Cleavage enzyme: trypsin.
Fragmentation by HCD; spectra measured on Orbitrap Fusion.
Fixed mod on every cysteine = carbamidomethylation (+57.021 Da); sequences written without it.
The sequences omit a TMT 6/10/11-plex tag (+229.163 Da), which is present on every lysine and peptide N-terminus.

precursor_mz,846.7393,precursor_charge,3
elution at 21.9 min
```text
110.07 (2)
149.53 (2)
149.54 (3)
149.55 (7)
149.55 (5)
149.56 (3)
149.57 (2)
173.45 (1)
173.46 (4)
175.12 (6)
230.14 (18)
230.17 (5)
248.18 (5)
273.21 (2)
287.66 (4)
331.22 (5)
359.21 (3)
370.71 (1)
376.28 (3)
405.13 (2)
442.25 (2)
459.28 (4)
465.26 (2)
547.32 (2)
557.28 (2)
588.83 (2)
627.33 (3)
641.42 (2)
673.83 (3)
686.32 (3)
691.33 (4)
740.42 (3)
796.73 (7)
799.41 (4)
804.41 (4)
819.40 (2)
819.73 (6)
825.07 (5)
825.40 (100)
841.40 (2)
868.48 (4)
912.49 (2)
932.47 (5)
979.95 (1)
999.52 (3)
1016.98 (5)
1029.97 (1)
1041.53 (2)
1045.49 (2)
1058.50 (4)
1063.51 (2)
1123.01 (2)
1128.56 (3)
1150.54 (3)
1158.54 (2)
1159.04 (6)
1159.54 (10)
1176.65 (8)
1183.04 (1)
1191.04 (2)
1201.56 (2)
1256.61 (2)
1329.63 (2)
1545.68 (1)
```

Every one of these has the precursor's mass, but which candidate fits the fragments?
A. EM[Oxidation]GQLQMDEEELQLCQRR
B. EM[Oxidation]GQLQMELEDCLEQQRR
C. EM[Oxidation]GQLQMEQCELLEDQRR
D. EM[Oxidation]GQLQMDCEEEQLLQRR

C. How many b and y ions match? 10 for A, 11 for B, 13 for C and 10 for D.

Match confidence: 99%
Ions assigned:
175.12 y1 +R
331.22 y2 +R
459.28 y3 +Q
230.14 y3 2+
287.66 y4 2+ +D
465.26 y7 2+ +LLE
673.83 y10 2+ +QCE
1016.98 y16 2+
359.21 b1 +E
691.33 b4 +M[Oxidation]GQ
804.41 b5 +L
932.47 b6 +Q
1063.51 b7 +M
442.25 y3-NH3
557.28 y4-NH3
686.32 y5-NH3
799.41 y6-NH3
912.49 y7-NH3
1041.53 y8-NH3
1201.56 y9-NH3
1329.63 y10-NH3
979.95 y15-NH3 2+
627.33 b4-CH4SO
740.42 b5-CH4SO
868.48 b6-CH4SO
999.52 b7-CH4SO
1128.56 b8-CH4SO
1256.61 b9-CH4SO
1545.68 b11-CH4SO
825.40 precursor-CH4SO 3+
230.17 tag ion